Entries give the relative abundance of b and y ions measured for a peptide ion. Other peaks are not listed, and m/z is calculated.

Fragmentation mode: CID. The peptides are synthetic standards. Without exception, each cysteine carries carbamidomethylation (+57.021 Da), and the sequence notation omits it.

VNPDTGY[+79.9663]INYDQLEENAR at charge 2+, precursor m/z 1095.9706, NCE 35
MZ=489.242; abundance=4.0; assignment=y4 / MZ=618.284; abundance=7.0; assignment=y5 / MZ=731.368; abundance=5.0; assignment=y6 / MZ=827.297; abundance=4.0; assignment=b7 / MZ=859.427; abundance=6.0; assignment=y7 /
MZ=883.375; abundance=3.0; assignment=y14^2 / MZ=940.381; abundance=6.0; assignment=b8 / MZ=974.454; abundance=17.0; assignment=y8 / MZ=989.415; abundance=100.0; assignment=y16^2 / MZ=1046.436; abundance=13.0; assignment=y17^2 /
MZ=1054.424; abundance=4.0; assignment=b9 / MZ=1137.517; abundance=8.0; assignment=y9 / MZ=1217.487; abundance=4.0; assignment=b10 / MZ=1251.560; abundance=14.0; assignment=y10 / MZ=1332.514; abundance=3.0; assignment=b11 /
MZ=1364.644; abundance=9.0; assignment=y11 / MZ=1460.573; abundance=2.0; assignment=b12 / MZ=1573.657; abundance=2.0; assignment=b13 / MZ=1607.674; abundance=3.0; assignment=y12 / MZ=1664.695; abundance=4.0; assignment=y13 /
MZ=1702.700; abundance=2.0; assignment=b14 / MZ=1765.743; abundance=3.0; assignment=y14 / MZ=1831.742; abundance=1.0; assignment=b15

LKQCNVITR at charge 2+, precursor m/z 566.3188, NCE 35
MZ=175.119; abundance=5.1; assignment=y1 / MZ=242.186; abundance=15.3; assignment=b2 / MZ=276.167; abundance=11.9; assignment=y2 / MZ=370.245; abundance=11.9; assignment=b3 / MZ=389.251; abundance=16.9; assignment=y3 /
MZ=428.739; abundance=3.4; assignment=b7^2 / MZ=445.729; abundance=23.7; assignment=y7^2 / MZ=479.263; abundance=8.5; assignment=b8^2 / MZ=488.319; abundance=10.2; assignment=y4 / MZ=509.777; abundance=33.9; assignment=y8^2 /
MZ=530.276; abundance=10.2; assignment=b4 / MZ=602.362; abundance=10.2; assignment=y5 / MZ=644.318; abundance=3.4; assignment=b5 / MZ=743.387; abundance=6.8; assignment=b6 / MZ=762.393; abundance=37.3; assignment=y6 /
MZ=856.471; abundance=11.9; assignment=b7 / MZ=890.451; abundance=100.0; assignment=y7 / MZ=957.519; abundance=6.8; assignment=b8

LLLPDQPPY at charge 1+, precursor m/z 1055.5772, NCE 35
MZ=340.259; abundance=14.6; assignment=b3 / MZ=376.187; abundance=64.1; assignment=y3 / MZ=437.312; abundance=4.5; assignment=b4 / MZ=504.245; abundance=9.0; assignment=y4 / MZ=552.339; abundance=1.1; assignment=b5 /
MZ=680.398; abundance=66.3; assignment=b6 / MZ=716.325; abundance=100.0; assignment=y6 / MZ=777.451; abundance=9.0; assignment=b7 / MZ=829.409; abundance=69.7; assignment=y7 / MZ=874.503; abundance=4.5; assignment=b8 /
MZ=942.493; abundance=13.5; assignment=y8